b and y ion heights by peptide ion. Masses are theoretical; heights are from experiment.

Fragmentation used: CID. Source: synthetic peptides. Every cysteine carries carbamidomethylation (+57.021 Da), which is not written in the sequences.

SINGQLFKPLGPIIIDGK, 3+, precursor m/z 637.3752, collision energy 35
201.123 2 b2
204.134 2 y2
273.168 1 y5++
315.166 2 b3
319.161 1 y3
372.188 2 b4
378.237 6 y7++
406.747 3 y8++
432.245 3 y4
444.751 1 b8++
463.289 1 y9++
493.277 2 b9++
500.246 4 b5
511.816 17 y10++
545.329 4 y5
575.863 13 y11++
578.330 5 b11++
613.330 9 b6
626.856 3 b12++
649.398 16 y12++
658.413 1 y6
683.398 2 b13++
705.940 16 y13++
739.940 3 b14++
755.466 9 y7
760.399 6 b7
769.969 6 y14++
796.482 2 b15++
798.480 18 y15++
812.488 6 y8
853.996 3 b16++
855.501 100 y16++
888.494 6 b8
925.572 2 y9
985.547 1 b9
1022.624 10 y10
1098.631 2 b10
1150.719 1 y11
1155.652 2 b11
1252.705 1 b12

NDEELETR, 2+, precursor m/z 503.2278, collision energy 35
175.119 4 y1
230.077 45 b2
276.167 35 y2
324.172 2 y5++
359.120 30 b3
388.693 2 y6++
405.209 56 y3
446.206 12 y7++
488.162 38 b4
518.293 61 y4
601.246 22 b5
647.336 73 y5
730.289 17 b6
776.378 100 y6
831.337 5 b7
891.405 6 y7

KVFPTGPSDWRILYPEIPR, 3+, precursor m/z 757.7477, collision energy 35
228.171 1 b2
257.653 1 y4++
272.172 1 y2
287.173 1 b5++
306.179 1 y5++
364.211 1 b7++
375.239 2 b3
385.256 4 y3
444.253 1 y7++
465.240 1 b9++
472.292 1 b4
514.298 1 y4
558.280 1 b10++
573.340 1 b5
611.351 3 y5
630.361 1 b6
636.330 2 b11++
671.885 100 y10++
692.872 2 b12++
727.414 2 b7
729.399 3 y11++
749.414 4 b13++
774.414 2 y6
814.446 1 b8
821.441 5 y13++
830.946 3 b14++
849.952 4 y14++
879.472 1 b15++
887.499 2 y7
900.476 7 y15++
929.473 31 b9
943.994 5 b16++
949.002 61 y16++
1000.536 3 b17++
1000.583 3 y8
1022.536 41 y17++
1072.070 22 y18++
1115.552 1 b10
1156.684 1 y9
1271.653 1 b11
1342.763 1 y10
1384.737 1 b12
1457.790 1 y11
1497.821 1 b13
1660.885 1 b14
1698.896 1 y14

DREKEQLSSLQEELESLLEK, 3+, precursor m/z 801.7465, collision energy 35
265.140 1 b4++
272.135 5 b2
276.155 7 y2
295.181 1 y5++
329.661 6 b5++
359.703 1 y6++
389.239 20 y3
393.691 4 b6++
401.178 8 b3
416.245 3 y7++
450.233 11 b7++
480.766 3 y8++
493.749 9 b8++
502.324 14 y4
529.273 20 b4
537.265 11 b9++
545.287 3 y9++
589.356 49 y5
593.807 17 b10++
609.317 3 y10++
657.836 35 b11++
658.315 38 b5
665.859 7 y11++
709.375 3 y12++
718.398 59 y6
722.357 55 b12++
786.374 47 b6
786.879 47 b13++
809.433 1 y14++
831.482 57 y7
843.421 27 b14++
873.462 8 y15++
899.458 33 b7
907.942 51 b15++
937.983 2 y16++
951.458 25 b16++
960.525 62 y8
986.490 17 b8
1002.031 8 y17++
1008.000 32 b17++
1064.542 30 b18++
1066.552 5 y18++
1073.522 13 b9
1089.567 100 y9
1129.063 40 b19++
1144.603 1 y19++
1186.606 14 b10
1217.626 62 y10
1314.665 6 b11
1330.710 10 y11
1417.742 14 y12
1443.707 2 b12
1504.774 11 y13
1572.750 1 b13
1617.858 2 y14
1685.834 1 b14
1901.909 1 b16

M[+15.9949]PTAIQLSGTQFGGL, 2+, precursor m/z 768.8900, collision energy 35
245.095 6 b2
246.145 7 y3
346.143 3 b3
393.213 59 y4
417.180 33 b4
521.272 59 y5
530.264 94 b5
622.320 27 y6
658.323 90 b6
679.341 84 y7
771.407 7 b7
858.439 88 b8
879.457 54 y9
915.460 19 b9
1007.516 100 y10
1016.508 49 b10
1120.600 25 y11
1144.567 94 b11
1191.637 6 y12
1291.635 50 b12
1292.684 15 y13
1348.657 3 b13
1405.678 2 b14

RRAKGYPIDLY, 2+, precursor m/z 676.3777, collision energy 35
285.185 1 b5++
295.165 1 y2
313.210 1 b2
366.717 1 b6++
384.247 1 b3
410.192 1 y3
415.243 1 b7++
471.785 4 b8++
484.758 1 y8++
512.342 2 b4
520.277 3 y9++
523.276 1 y4
529.299 100 b9++
569.363 3 b5
585.841 13 b10++
598.327 1 y10++
620.329 3 y5
732.426 1 b6
783.392 1 y6
829.479 1 b7
840.414 1 y7
942.563 1 b8
968.509 3 y8
1039.546 1 y9
1057.590 1 b9
1170.674 1 b10
1195.647 1 y10